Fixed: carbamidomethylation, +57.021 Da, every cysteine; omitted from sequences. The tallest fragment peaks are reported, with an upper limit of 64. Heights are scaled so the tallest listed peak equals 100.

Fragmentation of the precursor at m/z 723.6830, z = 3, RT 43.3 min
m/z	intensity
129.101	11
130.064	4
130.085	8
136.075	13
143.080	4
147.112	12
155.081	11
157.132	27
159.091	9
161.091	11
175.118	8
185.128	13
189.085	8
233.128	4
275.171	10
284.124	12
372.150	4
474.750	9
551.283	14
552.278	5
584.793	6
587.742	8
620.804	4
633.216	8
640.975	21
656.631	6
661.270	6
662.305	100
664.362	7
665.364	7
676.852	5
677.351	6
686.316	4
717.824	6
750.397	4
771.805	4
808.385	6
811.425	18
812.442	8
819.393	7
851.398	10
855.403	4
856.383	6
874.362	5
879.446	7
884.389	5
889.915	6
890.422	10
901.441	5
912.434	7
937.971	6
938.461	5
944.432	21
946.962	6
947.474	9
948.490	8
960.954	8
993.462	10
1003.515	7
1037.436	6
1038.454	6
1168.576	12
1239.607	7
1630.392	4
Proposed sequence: LAPGESM(ox)DLAGYHFIFEGAK
Confidence in the match: secure
Mods: oxidation on M7; Formula: C99H145N23O30S; Monoisotopic mass: 2168.0248 Da; Mass error: +1.1 ppm; Backbone bonds with an ion: 12 of 19
Interpreted peaks:
662.305: y18 3+
157.132: a2
944.432: y17 2+
811.425: y7
551.283: y5
185.128: b2
136.075: imm. Y
284.124: internal PGE
147.112: y1
1168.576: y10
129.101: y1-H2O
275.171: y3
851.398: y15 2+
474.750: y8 2+
948.490: y8
633.216: internal PGESM(ox)D
130.085: y1-NH3
1239.607: y11
912.434: y17-CH4SO 2+
819.393: y15-CH4SO 2+
664.362: y6
677.351: y12 2+ iso1
584.793: y10 2+
676.852: y12 2+

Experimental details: Proteolysis was carried out with trypsin. Which instrument and fragmentation? Orbitrap Exploris 480 and HCD.